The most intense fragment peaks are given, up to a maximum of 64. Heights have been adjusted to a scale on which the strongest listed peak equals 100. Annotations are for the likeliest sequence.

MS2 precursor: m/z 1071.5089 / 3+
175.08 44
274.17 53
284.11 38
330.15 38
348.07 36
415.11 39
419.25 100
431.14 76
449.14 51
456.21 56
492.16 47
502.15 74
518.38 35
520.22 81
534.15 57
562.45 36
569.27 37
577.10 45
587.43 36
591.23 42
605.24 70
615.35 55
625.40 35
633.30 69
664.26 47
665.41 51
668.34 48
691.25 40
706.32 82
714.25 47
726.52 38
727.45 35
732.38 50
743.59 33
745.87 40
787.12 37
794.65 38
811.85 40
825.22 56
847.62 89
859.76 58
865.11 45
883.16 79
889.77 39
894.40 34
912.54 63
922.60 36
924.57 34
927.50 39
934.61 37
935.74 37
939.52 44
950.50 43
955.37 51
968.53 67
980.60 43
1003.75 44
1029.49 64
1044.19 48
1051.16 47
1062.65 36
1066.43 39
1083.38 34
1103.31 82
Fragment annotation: 419.25 (y4+) | 534.15 (y5+) | 605.24 (y6+) | 706.32 (y7+) | 968.53 (y9+) | 1083.38 (y10+) | 847.62 (y15++) | 883.16 (y16++) | 939.52 (y17++) | 1003.75 (y18++) | 1103.31 (y20++) | 449.14 (b4+) | 520.22 (b5+) | 633.30 (b6+) | 732.38 (b7+) | 825.22 (b15++) | 274.17 (a3+)
Proposed sequence: ATEM[Oxidation]ALVM[Oxidation]EAQQLAEREVPDYVTADGNTK
Estimated confidence: 99%
Modified residues: oxidation on M4 and oxidation on M8; Chemical formula: C134H218N36O51S2; Calculated monoisotopic mass: 3211.5013 Da; Mass error: +1.1 ppm; Explained intensity: 35%; Cleavages seen: 16 of 28; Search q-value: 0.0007; Protein: 30S ribosomal protein S4 (rpsD, A0ABU5LT24); Protein positions: 147-175; Precursor neutral mass: 3211.505 Da; Residues whose order the peaks leave open: A1-M4, M8-E9, A10-Q11, R16-P19, Y21-V22, G26-K29

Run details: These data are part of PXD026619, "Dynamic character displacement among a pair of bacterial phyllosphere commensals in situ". The study covers Rhizobium sp. Leaf68 and Sphingomonas sp. Leaf257. Enzyme: trypsin. The instrument in this experiment was Orbitrap Fusion; ions were fragmented by HCD. The fragment scans are low resolution (about ±0.5 m/z).